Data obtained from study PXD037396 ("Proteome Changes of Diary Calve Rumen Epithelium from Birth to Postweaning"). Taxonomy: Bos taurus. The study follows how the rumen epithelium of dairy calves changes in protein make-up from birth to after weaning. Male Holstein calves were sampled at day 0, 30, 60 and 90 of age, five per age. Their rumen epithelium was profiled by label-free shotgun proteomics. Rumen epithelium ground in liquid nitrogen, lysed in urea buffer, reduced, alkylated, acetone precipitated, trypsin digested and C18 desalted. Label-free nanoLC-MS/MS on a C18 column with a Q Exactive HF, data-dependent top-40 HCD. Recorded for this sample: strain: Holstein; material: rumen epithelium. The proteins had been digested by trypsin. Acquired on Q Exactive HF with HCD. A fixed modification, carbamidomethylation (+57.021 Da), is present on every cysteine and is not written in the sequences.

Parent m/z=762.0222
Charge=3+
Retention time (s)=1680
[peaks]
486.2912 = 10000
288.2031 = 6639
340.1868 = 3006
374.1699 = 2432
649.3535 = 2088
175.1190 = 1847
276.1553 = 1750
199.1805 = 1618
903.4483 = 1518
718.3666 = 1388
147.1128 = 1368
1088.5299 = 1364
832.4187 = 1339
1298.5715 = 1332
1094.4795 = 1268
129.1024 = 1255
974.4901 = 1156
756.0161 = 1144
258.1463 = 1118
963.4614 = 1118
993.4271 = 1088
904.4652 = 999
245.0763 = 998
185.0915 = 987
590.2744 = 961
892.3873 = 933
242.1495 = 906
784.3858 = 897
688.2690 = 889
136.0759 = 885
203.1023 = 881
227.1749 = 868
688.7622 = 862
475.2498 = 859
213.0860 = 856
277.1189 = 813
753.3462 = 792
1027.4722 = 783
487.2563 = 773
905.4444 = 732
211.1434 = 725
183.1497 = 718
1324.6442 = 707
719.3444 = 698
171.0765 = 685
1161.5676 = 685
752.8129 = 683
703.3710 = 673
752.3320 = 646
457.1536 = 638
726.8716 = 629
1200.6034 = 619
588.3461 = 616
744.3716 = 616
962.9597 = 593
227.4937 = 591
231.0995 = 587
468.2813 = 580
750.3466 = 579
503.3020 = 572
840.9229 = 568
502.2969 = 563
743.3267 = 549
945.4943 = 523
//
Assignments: [(147.1128, "y1+"), (276.1553, "y2+"), (475.2498, "y4+"), (590.2744, "y5+"), (718.3666, "y6+"), (945.4943, "y8+"), (1161.5676, "y10+"), (1324.6442, "y11+"), (726.8716, "y12++"), (784.3858, "y13++"), (840.9229, "y14++"), (905.4444, "y15++"), (962.9597, "y16++"), (1027.4722, "y17++"), (231.0995, "b2+"), (129.1024, "y1-H2O+"), (258.1463, "y2-H2O+"), (832.4187, "y14-NH3++"), (213.0860, "b2-H2O+"), (457.1536, "b4-H2O+"), (203.1023, "a2+"), (756.0161, "p-H2O+++"), (136.0759, "Imm-Y"), (963.4614, "y16++ M+1")]
ID: ETEDELDKYSENLKDAQEK
Certainty: 99%
PTMs: none | Formula: C95H150N24O41 | Calculated mass: 2283.0390 Da | Explained intensity: 29% | Bonds covered: 14 of 18 | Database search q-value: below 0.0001 | Source protein: Tropomyosin alpha-4 chain (TPM4, A6QR15) | Species: Bos taurus | Observed mass: 2283.045 Da
Probably mixed in: AASGFNAAEDAQTLR (2+), giving y1+ 175.1190, y2+ 288.2031, y5+ 588.3461, y6+ 703.3710, y8+ 903.4483, y9+ 974.4901, y10+ 1088.5299